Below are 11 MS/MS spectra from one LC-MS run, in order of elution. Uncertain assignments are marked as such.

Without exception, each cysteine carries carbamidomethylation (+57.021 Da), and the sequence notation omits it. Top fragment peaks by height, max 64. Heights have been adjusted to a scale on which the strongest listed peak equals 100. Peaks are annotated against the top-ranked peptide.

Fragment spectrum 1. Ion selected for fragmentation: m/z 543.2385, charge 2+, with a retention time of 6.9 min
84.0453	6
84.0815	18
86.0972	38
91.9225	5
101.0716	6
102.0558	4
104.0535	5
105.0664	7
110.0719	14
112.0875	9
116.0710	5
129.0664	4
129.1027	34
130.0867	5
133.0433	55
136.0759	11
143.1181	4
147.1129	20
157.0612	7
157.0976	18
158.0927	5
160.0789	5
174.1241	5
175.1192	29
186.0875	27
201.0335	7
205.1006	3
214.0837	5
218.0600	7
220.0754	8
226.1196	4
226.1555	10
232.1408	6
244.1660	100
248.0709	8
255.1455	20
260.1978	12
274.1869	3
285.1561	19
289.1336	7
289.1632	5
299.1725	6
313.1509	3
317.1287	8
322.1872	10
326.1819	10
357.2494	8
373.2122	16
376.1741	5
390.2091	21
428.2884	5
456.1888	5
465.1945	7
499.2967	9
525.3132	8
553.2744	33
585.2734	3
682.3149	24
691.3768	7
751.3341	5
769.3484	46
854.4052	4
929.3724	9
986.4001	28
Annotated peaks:
  175.1192 y1 +R
  289.1632 y2 +N
  390.2091 y3 +T
  553.2744 y4 +Y
  682.3149 y5 +E
  769.3484 y6 +S
  929.3724 y7 +C
  465.1945 y7++
  986.4001 y8 +G
  157.0976 b2 +VG
  317.1287 b3 +C
  158.0927 y1-NH3
  751.3341 y6-H2O
  376.1741 y6-H2O++
  456.1888 y7-H2O++
  129.1027 a2
  289.1336 a3
  84.0453 Imm-E-H2O
  102.0558 Imm-E
  112.0875 Imm-R-NH3
  133.0433 Imm-C(cam)
  136.0759 Imm-Y
Peptide call: VGCSEYTNR [confident, 99%]
Precursor mass error: +1.6 ppm
Backbone bonds with an ion: 8 of 8
Taxon: Mus musculus
Neutral mass: 1084.462 Da

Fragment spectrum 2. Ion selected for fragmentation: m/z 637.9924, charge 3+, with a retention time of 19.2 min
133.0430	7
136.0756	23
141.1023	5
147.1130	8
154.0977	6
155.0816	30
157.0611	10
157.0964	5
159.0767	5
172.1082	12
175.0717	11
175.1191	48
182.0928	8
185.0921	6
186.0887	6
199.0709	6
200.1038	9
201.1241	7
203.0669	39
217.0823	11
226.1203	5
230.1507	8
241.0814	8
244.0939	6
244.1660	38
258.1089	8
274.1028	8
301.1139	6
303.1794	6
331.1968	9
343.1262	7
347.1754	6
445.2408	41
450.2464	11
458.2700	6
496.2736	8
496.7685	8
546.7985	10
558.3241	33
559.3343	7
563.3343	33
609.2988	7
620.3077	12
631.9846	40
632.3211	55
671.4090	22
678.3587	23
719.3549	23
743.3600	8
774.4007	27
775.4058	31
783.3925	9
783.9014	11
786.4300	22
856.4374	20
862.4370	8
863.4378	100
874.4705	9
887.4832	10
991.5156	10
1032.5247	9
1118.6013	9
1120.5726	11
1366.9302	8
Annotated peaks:
  175.1191 y1 +R
  303.1794 y2 +Q
  450.2464 y3 +F
  563.3343 y4 +I
  678.3587 y5 +D
  863.4378 y7 +GQ
  991.5156 y8 +K
  496.2736 y8++
  546.7985 y9++ +T
  719.3549 y12++ +SEE
  783.3925 y13++ +K
  200.1038 b2 +QA
  347.1754 b3 +F
  774.4007 y13-H2O++
  182.0928 b2-H2O
  609.2988 b11-NH3++
  172.1082 a2
  631.9846 precursor-H2O+++
  632.3211 precursor-NH3+++
  186.0887 internal GQ
  199.0709 internal SE-H2O
  217.0823 internal SE
  230.1507 internal TK
  244.0939 internal QD
  301.1139 internal GQD
  783.9014 y13++ M+1
Peptide call: QAFKSEETKGQDIFQR [confident, 99%]
Precursor mass error: +3.5 ppm
Backbone bonds with an ion: 11 of 15
Taxon: Mus musculus
Neutral mass: 1910.955 Da

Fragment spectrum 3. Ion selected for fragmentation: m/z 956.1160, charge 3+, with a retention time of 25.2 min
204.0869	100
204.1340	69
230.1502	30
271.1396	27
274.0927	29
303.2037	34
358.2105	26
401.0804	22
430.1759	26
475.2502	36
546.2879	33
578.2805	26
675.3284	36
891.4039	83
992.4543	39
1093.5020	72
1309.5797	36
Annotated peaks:
  204.1340 y2 +GK
  303.2037 y3 +V
  475.2502 y5 +GD
  546.2879 y6 +A
  675.3284 y7 +E
  891.4039 y9 +SE
  992.4543 y10 +T
  1093.5020 y11 +T
  1309.5797 y13 +SE
  230.1502 b2 +TK
  358.2105 b3 +Q
  430.1759 internal PANM(ox)
Peptide call: TKQPANM(ox)ILETGQESETTSEEAGDVGK [probable, 90%]
Precursor mass error: +2.6 ppm
Backbone bonds with an ion: 11 of 26
Taxon: Mus musculus
Neutral mass: 2865.326 Da

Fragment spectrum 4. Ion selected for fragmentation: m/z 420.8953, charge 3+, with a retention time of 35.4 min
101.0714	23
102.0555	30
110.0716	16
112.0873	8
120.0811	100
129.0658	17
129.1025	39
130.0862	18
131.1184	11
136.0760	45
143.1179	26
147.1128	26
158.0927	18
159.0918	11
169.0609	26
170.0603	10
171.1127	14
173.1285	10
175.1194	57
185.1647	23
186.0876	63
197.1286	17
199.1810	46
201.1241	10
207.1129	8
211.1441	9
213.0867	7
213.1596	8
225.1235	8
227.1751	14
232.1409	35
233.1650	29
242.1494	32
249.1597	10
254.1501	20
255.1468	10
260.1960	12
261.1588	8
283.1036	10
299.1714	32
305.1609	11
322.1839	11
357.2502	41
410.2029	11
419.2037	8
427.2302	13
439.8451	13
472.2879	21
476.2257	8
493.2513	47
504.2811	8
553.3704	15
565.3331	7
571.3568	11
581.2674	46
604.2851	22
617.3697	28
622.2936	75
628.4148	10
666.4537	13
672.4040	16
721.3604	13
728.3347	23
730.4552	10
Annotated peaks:
  175.1194 y1 +R
  322.1839 y2 +F
  493.2513 y4 +GN
  622.2936 y5 +E
  721.3604 y6 +V
  186.0876 b2 +GQ
  299.1714 b3 +L
  427.2302 b4 +Q
  305.1609 y2-NH3
  419.2037 y3-NH3
  476.2257 y4-NH3
  604.2851 y5-H2O
  169.0609 b2-NH3
  410.2029 b4-NH3
  158.0927 a2
  101.0714 Imm-Q
  102.0555 Imm-E
  112.0873 Imm-R-NH3
  120.0811 Imm-F
Peptide call: GQLQLVEGNFR [confident, 99%]
Precursor mass error: +1.5 ppm
Backbone bonds with an ion: 8 of 10
Neutral mass: 1259.664 Da

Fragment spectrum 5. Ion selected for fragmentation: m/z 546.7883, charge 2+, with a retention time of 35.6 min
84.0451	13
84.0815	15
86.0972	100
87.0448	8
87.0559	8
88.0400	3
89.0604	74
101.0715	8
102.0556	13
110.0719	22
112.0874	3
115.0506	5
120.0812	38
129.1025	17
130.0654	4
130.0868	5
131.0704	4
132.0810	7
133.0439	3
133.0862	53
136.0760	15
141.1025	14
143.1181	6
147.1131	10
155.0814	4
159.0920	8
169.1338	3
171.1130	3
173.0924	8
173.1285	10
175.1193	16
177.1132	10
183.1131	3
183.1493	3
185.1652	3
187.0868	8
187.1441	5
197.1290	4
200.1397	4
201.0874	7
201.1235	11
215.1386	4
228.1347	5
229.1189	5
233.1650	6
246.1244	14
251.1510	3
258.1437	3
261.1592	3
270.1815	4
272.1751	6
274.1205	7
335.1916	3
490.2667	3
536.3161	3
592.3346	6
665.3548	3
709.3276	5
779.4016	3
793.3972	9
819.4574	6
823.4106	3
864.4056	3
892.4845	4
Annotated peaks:
  147.1131 y1 +K
  335.1916 y3 +ST
  592.3346 y6 +GLS
  819.4574 y8 +NL
  274.1205 b2 +SW
  129.1025 y1-H2O
  130.0868 y1-NH3
  246.1244 a2
  258.1437 internal GLS
  84.0815 Imm-K-NH3
  86.0972 Imm-L/I
  87.0559 Imm-N
  159.0920 Imm-W
Peptide call: SWNLGLSSTK [probable, 90%]
Precursor mass error: +0.8 ppm
Backbone bonds with an ion: 4 of 9
Taxon: Mus musculus
Neutral mass: 1091.562 Da

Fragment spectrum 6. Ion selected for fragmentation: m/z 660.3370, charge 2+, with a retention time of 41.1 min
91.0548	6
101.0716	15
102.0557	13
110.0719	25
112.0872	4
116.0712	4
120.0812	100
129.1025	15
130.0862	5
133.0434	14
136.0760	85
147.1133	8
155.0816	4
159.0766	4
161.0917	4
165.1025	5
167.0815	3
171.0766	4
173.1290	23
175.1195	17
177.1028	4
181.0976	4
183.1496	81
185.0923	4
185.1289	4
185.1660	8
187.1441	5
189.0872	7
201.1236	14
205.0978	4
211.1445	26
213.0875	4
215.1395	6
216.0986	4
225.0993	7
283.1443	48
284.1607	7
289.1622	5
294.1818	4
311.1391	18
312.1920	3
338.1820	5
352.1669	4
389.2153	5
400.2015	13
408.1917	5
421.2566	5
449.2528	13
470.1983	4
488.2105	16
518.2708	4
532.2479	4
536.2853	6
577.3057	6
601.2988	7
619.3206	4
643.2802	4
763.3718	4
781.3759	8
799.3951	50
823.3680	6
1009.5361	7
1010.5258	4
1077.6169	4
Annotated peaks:
  488.2105 y5
  601.2988 y6 +L
  799.3951 y8 +PT
  400.2015 y8++
  1009.5361 y10 +PI
  311.1391 b2 +FY
  408.1917 b3 +P
  470.1983 y5-H2O
  283.1443 a2
  159.0766 internal TG
  161.0917 internal ST-CO
  171.0766 internal ST-H2O
  183.1496 internal PI-CO
  187.1441 internal TL-CO
  189.0872 internal ST
  211.1445 internal PI
  215.1395 internal TL
  225.0993 internal HS
  294.1818 internal IPT-H2O
  312.1920 internal IPT
  338.1820 internal LHS
  449.2528 internal PTLH
  536.2853 internal PTLHS
  110.0719 Imm-H
  120.0812 Imm-F
  136.0760 Imm-Y
Peptide call: FYPIPTLHSTGS [probable, 90%]
Precursor mass error: +2.8 ppm
Backbone bonds with an ion: 5 of 11
Taxon: Mus musculus
Neutral mass: 1318.659 Da

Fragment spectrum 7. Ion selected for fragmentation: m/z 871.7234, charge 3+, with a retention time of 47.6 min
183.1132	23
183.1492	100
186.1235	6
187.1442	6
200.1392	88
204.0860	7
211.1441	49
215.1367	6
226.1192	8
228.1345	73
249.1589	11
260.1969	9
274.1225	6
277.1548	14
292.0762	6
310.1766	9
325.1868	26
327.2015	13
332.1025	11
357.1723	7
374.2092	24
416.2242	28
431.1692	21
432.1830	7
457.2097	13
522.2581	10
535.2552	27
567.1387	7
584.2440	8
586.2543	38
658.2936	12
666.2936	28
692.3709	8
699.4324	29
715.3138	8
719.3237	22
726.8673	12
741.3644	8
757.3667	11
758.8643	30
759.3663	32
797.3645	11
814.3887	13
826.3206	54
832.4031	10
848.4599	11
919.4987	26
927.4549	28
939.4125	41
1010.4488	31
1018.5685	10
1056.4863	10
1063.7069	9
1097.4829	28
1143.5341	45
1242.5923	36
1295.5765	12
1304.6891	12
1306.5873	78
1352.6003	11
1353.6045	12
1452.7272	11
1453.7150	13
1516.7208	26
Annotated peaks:
  260.1969 y2 +LK
  535.2552 y4 +CD
  666.2936 y5 +M
  826.3206 y6 +C
  939.4125 y7 +I
  1010.4488 y8 +A
  1097.4829 y9 +S
  1295.5765 y11 +PT
  1352.6003 y12 +G
  228.1345 b2 +IN
  327.2015 b3 +V
  658.2936 b6 +CGN
  757.3667 b7 +V
  814.3887 b8 +G
  310.1766 b3-NH3
  797.3645 b8-NH3
  200.1392 a2
  332.1025 internal CGN
  431.1692 internal NVCG
  567.1387 internal CMCD
  1353.6045 y12 M+1
Peptide call: INVCGNVGISSCGPTSAICMCDLK [confident, 99%]
Precursor mass error: -1.6 ppm
Backbone bonds with an ion: 14 of 23
Taxon: Mus musculus
Neutral mass: 2612.148 Da

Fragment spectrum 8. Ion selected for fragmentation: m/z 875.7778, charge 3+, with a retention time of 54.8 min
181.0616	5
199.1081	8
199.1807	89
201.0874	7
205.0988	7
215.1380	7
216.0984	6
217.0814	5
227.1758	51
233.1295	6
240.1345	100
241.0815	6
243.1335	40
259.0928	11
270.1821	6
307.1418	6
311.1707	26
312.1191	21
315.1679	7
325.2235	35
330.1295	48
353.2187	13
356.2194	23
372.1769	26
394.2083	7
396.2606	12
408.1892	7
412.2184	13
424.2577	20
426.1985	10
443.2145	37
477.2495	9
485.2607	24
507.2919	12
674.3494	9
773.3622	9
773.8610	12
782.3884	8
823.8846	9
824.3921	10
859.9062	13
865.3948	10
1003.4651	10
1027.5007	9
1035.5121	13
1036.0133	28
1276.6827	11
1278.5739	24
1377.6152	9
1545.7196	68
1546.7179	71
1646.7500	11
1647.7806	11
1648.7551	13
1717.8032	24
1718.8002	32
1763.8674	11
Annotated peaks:
  477.2495 y4
  865.3948 y7 +MEQ
  1278.5739 y10 +FEH
  1545.7196 y13 +PAV
  773.3622 y13++
  823.8846 y14++ +T
  1717.8032 y15 +A
  1035.5121 y19++
  227.1758 b2 +II
  356.2194 b3 +E
  485.2607 b4 +E
  199.1807 a2
  240.1345 internal APA
  311.1707 internal APAA
  312.1191 internal EEA-H2O
  330.1295 internal EEA
  353.2187 internal PAAI
  372.1769 internal IEE
  424.2577 internal PAAIA
  443.2145 internal IEEA
  773.8610 y13++ M+1
  824.3921 y14++ M+1
  1036.0133 y19++ M+1
  1546.7179 y13 M+1
  1718.8002 y15 M+1
Peptide call: IIEEAPAAIATPAVFEHMEQCAVK [probable, 90%]
Precursor mass error: +5.2 ppm
Backbone bonds with an ion: 10 of 23
Taxon: Mus musculus
Neutral mass: 2624.312 Da

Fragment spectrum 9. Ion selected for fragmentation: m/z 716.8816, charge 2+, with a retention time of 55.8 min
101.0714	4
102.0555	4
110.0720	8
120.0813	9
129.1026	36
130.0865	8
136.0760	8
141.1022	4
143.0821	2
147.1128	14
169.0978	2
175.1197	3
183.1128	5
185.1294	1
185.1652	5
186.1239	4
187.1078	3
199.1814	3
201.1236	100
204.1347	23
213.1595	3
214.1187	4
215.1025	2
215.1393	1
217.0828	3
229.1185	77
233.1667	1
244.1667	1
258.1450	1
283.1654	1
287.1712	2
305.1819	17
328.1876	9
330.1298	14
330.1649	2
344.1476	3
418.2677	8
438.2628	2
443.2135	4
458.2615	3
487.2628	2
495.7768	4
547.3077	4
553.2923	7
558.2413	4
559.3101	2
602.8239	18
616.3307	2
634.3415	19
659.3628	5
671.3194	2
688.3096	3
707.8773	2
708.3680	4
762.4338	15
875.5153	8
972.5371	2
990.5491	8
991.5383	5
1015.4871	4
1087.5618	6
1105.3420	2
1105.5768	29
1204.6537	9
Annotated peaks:
  147.1128 y1 +K
  204.1347 y2 +G
  305.1819 y3 +T
  418.2677 y4 +L
  547.3077 y5 +E
  634.3415 y6 +S
  762.4338 y7 +K
  875.5153 y8 +L
  438.2628 y8++
  990.5491 y9 +D
  495.7768 y9++
  1105.5768 y10 +D
  553.2923 y10++
  1204.6537 y11 +V
  602.8239 y11++
  659.3628 y12++ +L
  229.1185 b2 +DL
  328.1876 b3 +V
  443.2135 b4 +D
  558.2413 b5 +D
  671.3194 b6 +L
  1015.4871 b9 +KSE
  129.1026 y1-H2O
  130.0865 y1-NH3
  186.1239 y2-H2O
  187.1078 y2-NH3
  287.1712 y3-H2O
  616.3307 y6-H2O
  972.5371 y9-H2O
  487.2628 y9-NH3++
  1087.5618 y10-H2O
  201.1236 a2
  707.8773 precursor-H2O++
  708.3680 precursor-NH3++
  185.1652 internal LV-CO
  213.1595 internal LV
  215.1025 internal VD
  215.1393 internal LT
  217.0828 internal SE
  330.1298 internal VDD
  330.1649 internal SEL
  344.1476 internal DDL
  458.2615 internal LKSE
  102.0555 Imm-E
Peptide call: DLVDDLKSELTGK [confident, 99%]
Precursor mass error: +2.1 ppm
Backbone bonds with an ion: 12 of 12
Taxon: Mus musculus
Neutral mass: 1431.749 Da

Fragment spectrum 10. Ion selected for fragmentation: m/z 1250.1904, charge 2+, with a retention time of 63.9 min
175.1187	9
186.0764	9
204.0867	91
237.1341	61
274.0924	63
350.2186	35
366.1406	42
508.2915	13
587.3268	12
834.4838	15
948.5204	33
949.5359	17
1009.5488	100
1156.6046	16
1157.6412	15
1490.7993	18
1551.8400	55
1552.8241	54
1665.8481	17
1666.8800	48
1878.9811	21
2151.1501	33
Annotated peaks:
  175.1187 y1 +R
  587.3268 y5
  1009.5488 y9
  1156.6046 y10 +F
  1551.8400 y14
  1665.8481 y15 +N
  1878.9811 y17 +NV
  237.1341 b2 +VH
  350.2186 b3 +L
  508.2915 b5 +TG
  834.4838 b8 +INV
  948.5204 b9 +N
  1490.7993 b14
  1666.8800 b16-H2O
Peptide call: VHLTGINVNPNALFPPVEFPAPR [probable, 90%]
Precursor mass error: +9.1 ppm
Backbone bonds with an ion: 10 of 22
Taxon: Mus musculus
Neutral mass: 2498.366 Da

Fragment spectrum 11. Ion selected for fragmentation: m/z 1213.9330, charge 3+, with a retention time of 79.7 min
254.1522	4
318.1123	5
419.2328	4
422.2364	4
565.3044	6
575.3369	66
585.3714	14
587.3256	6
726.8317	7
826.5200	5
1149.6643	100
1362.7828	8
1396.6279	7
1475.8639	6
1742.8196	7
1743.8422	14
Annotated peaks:
  585.3714 y5
  826.5200 y7 +QL
  1149.6643 y10 +PPE
  575.3369 y10++
  1362.7828 y13 +GGV
  1475.8639 y14 +L
  419.2328 b4
  254.1522 b3-H2O
  587.3256 b6-H2O
  318.1123 internal MAD
  565.3044 internal PPEQL
Peptide call: ATVFSVDQDNMLEMADAYYLGGVPPEQLPLSLR [possible, 60%]
Neutral mass: 3638.777 Da

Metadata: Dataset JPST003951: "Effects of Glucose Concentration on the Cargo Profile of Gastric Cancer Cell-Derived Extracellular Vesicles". Material from Mus musculus was analysed. The study asks how glucose availability shapes the cargo of extracellular vesicles released by gastric cancer cells. GAN-KP mouse gastric cancer cells were cultured in normal glucose, high glucose or long-term high glucose (a model of chronic diabetes), and EVs from the conditioned media were profiled by proteomics and transcriptomics. Recorded for this sample: strain: GAN-KP gastric cancer cells; material: extracellular vesicles from conditioned medium. Protease used: trypsin. The instrument was Q Exactive.